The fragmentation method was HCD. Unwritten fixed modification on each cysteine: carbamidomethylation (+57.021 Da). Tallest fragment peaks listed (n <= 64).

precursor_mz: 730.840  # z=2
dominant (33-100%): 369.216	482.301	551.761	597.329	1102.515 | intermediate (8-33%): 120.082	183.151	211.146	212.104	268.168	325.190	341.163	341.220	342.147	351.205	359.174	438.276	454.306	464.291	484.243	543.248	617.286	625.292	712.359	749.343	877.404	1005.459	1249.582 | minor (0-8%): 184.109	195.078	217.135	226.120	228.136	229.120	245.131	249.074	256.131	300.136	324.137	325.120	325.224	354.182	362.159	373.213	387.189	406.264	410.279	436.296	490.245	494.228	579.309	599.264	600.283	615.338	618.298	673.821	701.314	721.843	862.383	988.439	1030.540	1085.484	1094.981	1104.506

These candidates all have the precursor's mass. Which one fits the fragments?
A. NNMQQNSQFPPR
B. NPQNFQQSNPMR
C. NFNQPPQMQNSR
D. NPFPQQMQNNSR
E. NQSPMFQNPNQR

NPFPQQMQNNSR, listed as D. Count of matched b and y ions: 1 for A, 4 for B, 3 for C, 13 for D and 1 for E.

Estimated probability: 90%
Assignments:
120.08: F immonium
184.11: a(2)+
195.08: b(2)-NH3+
212.10: b(2)+
341.16: b(3)-H2O+
342.15: b(3)-NH3+
354.18: internal PQQ
359.17: b(3)+
490.25: y(4)+
494.23: y(8)-H2O++
543.25: y(9)-NH3++
551.76: y(9)++
600.28: y(5)-H2O+
618.30: y(5)+
625.29: y(10)++
673.82: y(11)++
721.84: precursor-H2O++
749.34: y(6)+
877.40: y(7)+
988.44: y(8)-NH3+
1005.46: y(8)+
1085.48: b(9)+
1102.52: y(9)+
1249.58: y(10)+